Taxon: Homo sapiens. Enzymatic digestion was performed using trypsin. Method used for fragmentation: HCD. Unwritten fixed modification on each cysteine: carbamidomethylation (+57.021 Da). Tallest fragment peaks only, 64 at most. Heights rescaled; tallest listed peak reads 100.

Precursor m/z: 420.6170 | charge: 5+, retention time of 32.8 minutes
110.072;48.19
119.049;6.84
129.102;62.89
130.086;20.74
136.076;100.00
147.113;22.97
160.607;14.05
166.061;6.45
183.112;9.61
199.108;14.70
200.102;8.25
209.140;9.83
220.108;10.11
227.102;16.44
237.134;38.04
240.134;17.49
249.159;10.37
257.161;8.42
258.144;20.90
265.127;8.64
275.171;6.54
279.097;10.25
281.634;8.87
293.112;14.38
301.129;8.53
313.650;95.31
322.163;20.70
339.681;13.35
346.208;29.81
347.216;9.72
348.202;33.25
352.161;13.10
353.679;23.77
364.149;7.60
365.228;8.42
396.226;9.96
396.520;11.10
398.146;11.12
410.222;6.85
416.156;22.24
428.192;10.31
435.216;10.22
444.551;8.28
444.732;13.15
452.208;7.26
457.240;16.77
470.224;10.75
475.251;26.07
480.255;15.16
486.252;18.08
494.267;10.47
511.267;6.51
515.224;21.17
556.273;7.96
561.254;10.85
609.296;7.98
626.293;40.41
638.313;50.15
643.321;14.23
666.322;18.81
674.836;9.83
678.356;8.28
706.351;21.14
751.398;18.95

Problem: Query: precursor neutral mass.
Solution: 2098.049 Da, which is the difference m/z − 1.00728 multiplied by 5.

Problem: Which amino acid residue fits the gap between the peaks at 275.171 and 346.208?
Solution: The gap equals 71.037 and corresponds to alanine (A), which has a residue mass of 71.037.

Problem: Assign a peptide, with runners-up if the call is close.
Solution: KVHYDPEKDVHIYEAQK
Confidence in the match: secure
Alternative assignments: none in contention

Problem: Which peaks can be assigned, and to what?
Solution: 136.076 imm. Y, 313.650 b5-NH3++, 129.102 y1-H2O, 638.313 y5, 110.072 imm. H, 626.293 b5-NH3, 237.134 internal VH, 348.202 b3-NH3, 346.208 y3, 475.251 y4, 147.113 y1, 416.156 internal HYD, 515.224 internal VHYD, 706.351 internal PEKDVH, 258.144 y2-NH3, 130.086 y1-NH3, 322.163 b5++, 751.398 y6, 666.322 b11-NH3++, 486.252 y12+++, 457.240 y4-H2O, 227.102 internal PE, 480.255 internal KDVH, 199.108 internal PE-CO, 293.112 internal YE, 643.321 b5, 444.732 y7++, 352.161 internal DVH, 470.224 internal DPEK, 494.267 y8++, 279.097 internal YD, 435.216 b7++, 209.140 internal VH-CO, 674.836 b11++, 347.216 b3-H2O, 301.129 internal HY, 257.161 y2-H2O, 365.228 b3, 200.102 internal AQ, 364.149 internal YEA, 275.171 y2, 511.267 b4-NH3

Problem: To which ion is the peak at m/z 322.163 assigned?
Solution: m/z 322.163, ion b5++, the first 5 residues (KVHYD), charge 2+.

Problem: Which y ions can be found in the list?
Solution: y1, y2, y3, y4, y5, y6, y7, y8 and y12.

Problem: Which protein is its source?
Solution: Protein N-lysine methyltransferase METTL21A (METTL21A, Q8WXB1), residues 195 to 211.

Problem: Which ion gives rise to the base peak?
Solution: Ion: imm. Y. m/z: 136.076. Corresponds to the immonium ion of tyrosine.